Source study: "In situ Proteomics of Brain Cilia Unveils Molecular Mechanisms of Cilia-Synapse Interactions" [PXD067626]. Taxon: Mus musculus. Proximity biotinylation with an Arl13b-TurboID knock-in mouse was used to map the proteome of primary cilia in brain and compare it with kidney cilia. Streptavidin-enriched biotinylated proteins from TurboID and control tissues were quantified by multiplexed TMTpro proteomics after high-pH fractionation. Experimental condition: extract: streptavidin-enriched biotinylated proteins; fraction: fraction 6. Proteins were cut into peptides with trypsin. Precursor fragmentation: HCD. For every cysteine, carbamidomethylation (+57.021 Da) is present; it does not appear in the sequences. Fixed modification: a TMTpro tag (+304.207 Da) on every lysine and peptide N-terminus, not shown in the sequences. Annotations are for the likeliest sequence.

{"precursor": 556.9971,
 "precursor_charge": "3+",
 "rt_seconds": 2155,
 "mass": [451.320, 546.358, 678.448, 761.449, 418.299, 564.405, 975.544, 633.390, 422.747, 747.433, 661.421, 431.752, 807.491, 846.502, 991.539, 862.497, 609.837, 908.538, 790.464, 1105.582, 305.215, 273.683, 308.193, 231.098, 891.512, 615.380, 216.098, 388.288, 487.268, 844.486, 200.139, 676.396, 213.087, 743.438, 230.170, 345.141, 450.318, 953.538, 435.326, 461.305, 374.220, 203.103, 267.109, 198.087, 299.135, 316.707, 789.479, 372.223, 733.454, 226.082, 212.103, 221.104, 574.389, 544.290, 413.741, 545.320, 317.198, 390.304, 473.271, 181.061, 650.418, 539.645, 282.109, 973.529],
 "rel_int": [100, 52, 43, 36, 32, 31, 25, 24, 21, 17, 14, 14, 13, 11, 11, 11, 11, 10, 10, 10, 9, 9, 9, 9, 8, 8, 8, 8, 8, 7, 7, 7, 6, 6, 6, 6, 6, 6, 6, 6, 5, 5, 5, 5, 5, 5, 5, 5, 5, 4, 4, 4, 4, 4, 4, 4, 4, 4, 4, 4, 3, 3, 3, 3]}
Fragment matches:
mz,ion
451.32,y1
564.41,y2
678.45,y3
807.49,y4
908.54,y5
418.30,b1
546.36,b2
633.39,b3
761.45,b4
862.50,b5
991.54,b6
1105.58,b7
661.42,y3-NH3
789.48,y4-H2O
790.46,y4-NH3
891.51,y5-NH3
615.38,b3-H2O
743.44,b4-H2O
844.49,b5-H2O
973.53,b6-H2O
390.30,a1
733.45,a4
198.09,int. QS-H2O
203.10,int. TE-CO
213.09,int. TE-H2O
216.10,int. QS
231.10,int. TE
345.14,int. TEN
305.22,tag ion
Putative peptide: LQSQTENLK - confident
PTMs: only the fixed ones
Chemical formula: C60[13C]14H127N15[15N]4O23
Precursor error: -0.5 ppm
Backbone bonds with an ion: 8 of 8
Observed mass: 1667.969 Da